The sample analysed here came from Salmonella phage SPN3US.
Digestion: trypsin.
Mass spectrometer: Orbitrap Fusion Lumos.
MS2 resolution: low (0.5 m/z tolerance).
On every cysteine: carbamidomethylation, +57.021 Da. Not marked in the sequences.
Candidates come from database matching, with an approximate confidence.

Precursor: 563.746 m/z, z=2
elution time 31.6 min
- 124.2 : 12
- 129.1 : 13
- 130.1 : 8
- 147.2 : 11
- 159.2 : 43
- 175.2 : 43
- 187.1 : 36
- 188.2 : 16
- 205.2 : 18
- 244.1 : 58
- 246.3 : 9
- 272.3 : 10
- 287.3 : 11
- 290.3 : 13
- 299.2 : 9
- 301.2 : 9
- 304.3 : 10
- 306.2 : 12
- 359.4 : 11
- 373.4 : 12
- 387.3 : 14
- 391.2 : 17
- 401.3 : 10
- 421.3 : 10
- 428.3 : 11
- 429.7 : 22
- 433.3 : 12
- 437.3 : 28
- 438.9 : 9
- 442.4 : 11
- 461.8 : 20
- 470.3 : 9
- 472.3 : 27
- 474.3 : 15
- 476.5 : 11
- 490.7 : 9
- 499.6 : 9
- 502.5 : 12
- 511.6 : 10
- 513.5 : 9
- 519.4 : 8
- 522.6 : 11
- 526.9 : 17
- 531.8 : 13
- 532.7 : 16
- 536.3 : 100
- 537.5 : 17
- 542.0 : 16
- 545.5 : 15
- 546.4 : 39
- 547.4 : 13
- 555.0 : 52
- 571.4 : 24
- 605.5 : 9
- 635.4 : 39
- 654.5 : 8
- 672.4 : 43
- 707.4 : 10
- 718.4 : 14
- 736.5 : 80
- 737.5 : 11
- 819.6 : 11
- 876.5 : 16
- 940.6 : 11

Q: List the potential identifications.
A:
* DAGM(ox)TVVM(ox)DR	very strong, 99%

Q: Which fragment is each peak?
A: a2 at 159.2; y1 at 175.2; b2 at 187.1; b3 at 244.1; y2 at 290.3; b4 at 391.2; y3 at 437.3; y7++ at 442.4; b5-H2O at 474.3; y4 at 536.3; y4 13C at 537.5; precursor-H2O++ at 555.0; y5 at 635.4; b7-H2O at 672.4; y6-H2O at 718.4; y6 at 736.5; y6 13C at 737.5; y8 at 940.6

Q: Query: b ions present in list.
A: b2, b3 and b4.

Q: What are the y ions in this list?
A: y1, y2, y3, y4, y5, y6, y7 and y8.